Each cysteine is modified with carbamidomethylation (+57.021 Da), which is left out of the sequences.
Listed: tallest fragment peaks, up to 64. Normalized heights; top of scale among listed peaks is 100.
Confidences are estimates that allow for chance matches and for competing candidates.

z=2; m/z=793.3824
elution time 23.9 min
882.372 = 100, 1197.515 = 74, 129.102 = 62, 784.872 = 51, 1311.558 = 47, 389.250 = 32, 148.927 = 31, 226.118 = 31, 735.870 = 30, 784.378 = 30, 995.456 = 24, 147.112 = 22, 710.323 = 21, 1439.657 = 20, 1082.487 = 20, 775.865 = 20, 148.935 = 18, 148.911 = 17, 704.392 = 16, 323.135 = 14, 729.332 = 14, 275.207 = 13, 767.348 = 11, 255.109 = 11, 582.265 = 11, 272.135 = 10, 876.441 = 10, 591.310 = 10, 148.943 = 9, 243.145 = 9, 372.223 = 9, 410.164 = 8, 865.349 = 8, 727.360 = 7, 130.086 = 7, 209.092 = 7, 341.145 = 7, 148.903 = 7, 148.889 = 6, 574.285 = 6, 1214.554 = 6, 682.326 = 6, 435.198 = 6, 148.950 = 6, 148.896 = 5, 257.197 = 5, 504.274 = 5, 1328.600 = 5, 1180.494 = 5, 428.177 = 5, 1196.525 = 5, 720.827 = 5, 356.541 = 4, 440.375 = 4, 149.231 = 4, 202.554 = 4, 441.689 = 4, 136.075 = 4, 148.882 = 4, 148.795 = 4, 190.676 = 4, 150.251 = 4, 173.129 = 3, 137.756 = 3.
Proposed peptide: DRYFQGDISDNKK, probability 0.99
Mods: none
Formula: C68H104N20O24
Calculated mass: 1584.7532 Da
Mass error: -1.9 ppm
Share of listed intensity explained: 73%
Cleavages seen: 12 of 12
Neutral mass: 1584.750 Da
Fragment ions: y1-H2O 129.102, y1-NH3 130.086, imm. Y 136.075, y1 147.112, internal NK 243.145, b2-NH3 255.109, y2-H2O 257.197, b2 272.135, y2 275.207, y3-NH3 372.223, y3 389.250, b3 435.198, b7(2+) 441.689, y4 504.274, y5-NH3 574.285, b4 582.265, y5 591.310, a5 682.326, y6 704.392, b5 710.323, y12-NH3(2+) 727.360, y12(2+) 735.870, b6 767.348, p-H2O(2+) 784.378, p-NH3(2+) 784.872, b7-NH3 865.349, y8 876.441, b7 882.372, b8 995.456, b9 1082.487, b10-NH3 1180.494, b10 1197.515, b11 1311.558, b12 1439.657

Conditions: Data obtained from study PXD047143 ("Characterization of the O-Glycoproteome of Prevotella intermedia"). The sample derives from Prevotella intermedia ATCC 25611 = DSM 20706. Digestion enzyme: trypsin. Analysis was carried out on Orbitrap Fusion Lumos.